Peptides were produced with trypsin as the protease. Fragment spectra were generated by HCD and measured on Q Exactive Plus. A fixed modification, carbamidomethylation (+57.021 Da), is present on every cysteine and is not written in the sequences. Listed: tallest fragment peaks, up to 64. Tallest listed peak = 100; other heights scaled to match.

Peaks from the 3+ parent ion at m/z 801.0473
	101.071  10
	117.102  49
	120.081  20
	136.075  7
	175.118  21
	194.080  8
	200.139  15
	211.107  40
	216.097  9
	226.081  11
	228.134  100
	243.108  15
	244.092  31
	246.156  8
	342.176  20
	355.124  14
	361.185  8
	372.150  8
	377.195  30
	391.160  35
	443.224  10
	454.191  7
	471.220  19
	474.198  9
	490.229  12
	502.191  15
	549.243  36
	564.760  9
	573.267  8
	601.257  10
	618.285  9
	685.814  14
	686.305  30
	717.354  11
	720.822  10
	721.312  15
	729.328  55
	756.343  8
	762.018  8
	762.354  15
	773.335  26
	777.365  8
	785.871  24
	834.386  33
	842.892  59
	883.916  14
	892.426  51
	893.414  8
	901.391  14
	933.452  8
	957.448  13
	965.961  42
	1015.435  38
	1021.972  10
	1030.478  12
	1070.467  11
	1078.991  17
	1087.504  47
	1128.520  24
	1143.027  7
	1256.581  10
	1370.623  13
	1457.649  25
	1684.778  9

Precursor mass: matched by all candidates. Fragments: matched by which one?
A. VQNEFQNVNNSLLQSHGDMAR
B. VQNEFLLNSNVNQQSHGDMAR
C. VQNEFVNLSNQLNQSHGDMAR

C

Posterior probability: 99%
Peak assignments:
101.071,Q immonium
120.081,F immonium
175.118,y1
200.139,a2
211.107,b2-NH3
216.097,internal-QS
226.081,internal-NE-H2O
228.134,b2
243.108,internal-QN
244.092,internal-NE
246.156,y2
342.176,b3
361.185,internal-FVN
372.150,internal-QNE
377.195,y3
391.160,internal-NEF
443.224,a4
454.191,b4-NH3
471.220,b4
490.229,internal-NEFV
549.243,y5
564.760,y10++
601.257,b5-NH3
618.285,b5
685.814,y12++
686.305,y6
717.354,b6
720.822,y13-NH3++
729.328,y13++
773.335,y7
777.365,y14-NH3++
785.871,y14++
834.386,y15-NH3++
842.892,y15++
883.916,y16-NH3++
892.426,y16++
901.391,y8
957.448,y17-NH3++
965.961,y17++
1015.435,y9
1021.972,y18-NH3++
1030.478,y18++
1078.991,y19-NH3++
1087.504,y19++
1128.520,y10
1143.027,y20-NH3++
1256.581,y11
1370.623,y12
1457.649,y13
1684.778,y15